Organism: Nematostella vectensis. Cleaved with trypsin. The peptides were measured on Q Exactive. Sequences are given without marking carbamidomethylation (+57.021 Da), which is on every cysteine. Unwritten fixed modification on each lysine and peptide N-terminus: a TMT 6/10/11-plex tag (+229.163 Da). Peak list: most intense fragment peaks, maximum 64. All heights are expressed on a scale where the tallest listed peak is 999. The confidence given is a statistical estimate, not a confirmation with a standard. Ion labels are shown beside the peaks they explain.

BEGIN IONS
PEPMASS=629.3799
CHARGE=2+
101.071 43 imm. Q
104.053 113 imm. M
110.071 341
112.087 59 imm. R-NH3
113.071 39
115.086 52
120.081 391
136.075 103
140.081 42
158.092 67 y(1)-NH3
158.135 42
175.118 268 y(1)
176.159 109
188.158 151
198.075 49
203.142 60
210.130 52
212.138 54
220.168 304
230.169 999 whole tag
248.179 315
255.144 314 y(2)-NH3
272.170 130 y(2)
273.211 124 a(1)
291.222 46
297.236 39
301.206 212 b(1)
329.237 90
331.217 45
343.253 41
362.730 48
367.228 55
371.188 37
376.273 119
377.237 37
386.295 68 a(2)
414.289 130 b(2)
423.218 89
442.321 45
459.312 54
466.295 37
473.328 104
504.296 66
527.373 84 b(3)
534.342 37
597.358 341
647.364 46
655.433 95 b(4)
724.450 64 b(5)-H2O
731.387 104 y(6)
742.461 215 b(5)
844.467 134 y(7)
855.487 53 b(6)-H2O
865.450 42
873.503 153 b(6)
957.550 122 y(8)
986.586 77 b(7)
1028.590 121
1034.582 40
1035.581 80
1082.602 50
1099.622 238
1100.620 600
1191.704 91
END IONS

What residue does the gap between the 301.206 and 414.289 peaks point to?
That is a gap of 113.083, so it matches leucine or isoleucine (L/I) (residue mass 113.084).

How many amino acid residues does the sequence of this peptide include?
9 residues.

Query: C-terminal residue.
R, arginine.

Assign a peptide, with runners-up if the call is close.
AILQSMLPR (secure)

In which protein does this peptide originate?
Phosphorylase b kinase regulatory subunit (NEMVEDRAFT_v1g191111, A7SLK1), residues 251 to 259.